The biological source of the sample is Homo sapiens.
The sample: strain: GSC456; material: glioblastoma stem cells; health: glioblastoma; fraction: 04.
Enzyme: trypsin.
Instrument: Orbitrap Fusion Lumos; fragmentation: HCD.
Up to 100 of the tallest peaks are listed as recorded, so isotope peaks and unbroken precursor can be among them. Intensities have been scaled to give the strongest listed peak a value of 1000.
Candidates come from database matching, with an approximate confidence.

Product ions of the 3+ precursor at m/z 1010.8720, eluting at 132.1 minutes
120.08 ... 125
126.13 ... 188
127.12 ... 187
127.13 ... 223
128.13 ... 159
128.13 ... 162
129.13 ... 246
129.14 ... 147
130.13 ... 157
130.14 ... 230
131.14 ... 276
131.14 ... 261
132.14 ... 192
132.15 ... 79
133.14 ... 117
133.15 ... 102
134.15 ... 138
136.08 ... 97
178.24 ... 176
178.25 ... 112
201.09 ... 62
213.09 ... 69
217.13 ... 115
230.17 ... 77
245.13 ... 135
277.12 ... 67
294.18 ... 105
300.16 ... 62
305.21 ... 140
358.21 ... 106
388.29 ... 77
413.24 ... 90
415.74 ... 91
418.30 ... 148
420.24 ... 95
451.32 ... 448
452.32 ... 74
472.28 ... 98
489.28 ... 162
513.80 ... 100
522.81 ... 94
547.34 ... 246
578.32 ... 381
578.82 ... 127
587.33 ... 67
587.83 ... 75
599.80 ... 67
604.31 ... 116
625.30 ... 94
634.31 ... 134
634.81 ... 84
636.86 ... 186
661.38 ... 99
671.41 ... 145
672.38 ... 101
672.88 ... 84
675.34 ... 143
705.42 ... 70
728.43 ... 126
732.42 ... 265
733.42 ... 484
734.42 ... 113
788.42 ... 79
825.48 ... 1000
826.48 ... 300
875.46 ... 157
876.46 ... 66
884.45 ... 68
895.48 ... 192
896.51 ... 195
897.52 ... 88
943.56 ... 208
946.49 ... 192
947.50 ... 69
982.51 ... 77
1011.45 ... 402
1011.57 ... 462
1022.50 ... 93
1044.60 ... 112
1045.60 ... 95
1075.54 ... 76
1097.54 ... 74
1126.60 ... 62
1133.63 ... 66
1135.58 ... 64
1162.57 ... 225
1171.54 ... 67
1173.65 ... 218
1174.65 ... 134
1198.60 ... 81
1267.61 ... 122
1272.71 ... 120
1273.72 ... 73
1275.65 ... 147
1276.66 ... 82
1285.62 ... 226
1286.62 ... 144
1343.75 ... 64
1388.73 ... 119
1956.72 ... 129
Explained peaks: {"451.32": "y1+", "671.41": "y3+", "728.43": "y4+", "825.48": "y5+", "413.24": "y5++", "896.51": "y6+", "1126.60": "y8+", "418.30": "b1+", "547.34": "b2+", "733.42": "b3+", "943.56": "b5+", "1044.60": "b6+", "1173.65": "b7+", "1272.71": "b8+", "1343.75": "b9+", "705.42": "a3+", "300.16": "int(EVA)", "120.08": "imm. F", "136.08": "imm. Y", "305.21": "cleaved tag", "126.13": "reporter", "127.12": "reporter", "127.13": "reporter", "128.13": "reporter", "128.13": "reporter", "129.13": "reporter", "129.14": "reporter", "130.13": "reporter", "130.14": "reporter", "131.14": "reporter", "131.14": "reporter", "132.14": "reporter", "132.15": "reporter", "133.14": "reporter", "133.15": "reporter", "134.15": "reporter", "452.32": "y1+ M+1", "734.42": "b3+ M+1", "826.48": "y5+ M+1", "897.52": "y6+ M+1", "1045.60": "b6+ M+1", "1174.65": "b7+ M+1", "1273.72": "b8+ M+1"}
Best match: (tmtpro)-LEWPLTEVAEGVFETEAPGGYK(tmtpro) - 0.99
Calculated mass: 3029.5883 Da; Explained intensity: 52%; Bonds covered: 14 of 21; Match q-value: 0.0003; Protein match: Glyoxalase domain-containing protein 4 (GLOD4, Q9HC38); Taxon: Homo sapiens; Observed mass: 3029.594 Da; Residues the ladder does not order: P4-L5, E10-E14, T15-E16, G20-Y21